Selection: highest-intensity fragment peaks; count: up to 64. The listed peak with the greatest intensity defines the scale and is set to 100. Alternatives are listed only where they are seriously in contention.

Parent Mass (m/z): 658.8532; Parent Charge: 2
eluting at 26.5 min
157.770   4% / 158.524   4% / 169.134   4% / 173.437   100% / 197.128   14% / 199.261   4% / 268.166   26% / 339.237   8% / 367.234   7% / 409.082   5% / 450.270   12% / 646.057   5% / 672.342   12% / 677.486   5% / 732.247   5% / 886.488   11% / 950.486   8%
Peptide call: (+26.02)-LGAVTIATNM(+15.99)AGR [0.40]
Measured neutral mass: 1315.692 Da
Marked peaks: 169.134: a2, 197.128: b2, 268.166: b3, 339.237: a4, 367.234: b4, 450.270: b5-H2O, 672.342: y7-CH4SO, 950.486: y9

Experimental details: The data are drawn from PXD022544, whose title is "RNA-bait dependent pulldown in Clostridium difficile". The sample analysed here came from Clostridioides difficile 630. Bait RNAs coupled to adaptor-biotin streptavidin Dynabeads M-270; lysate applied, washed, eluted with LDS sample buffer; LC-MS/MS on Orbitrap Fusion. Experimental condition: strain: 630; material: cell lysate; extract: RNA-bait pull-down eluate (streptavidin beads). Digestion enzyme: trypsin. Fragmentation by HCD; spectra measured on Orbitrap Fusion.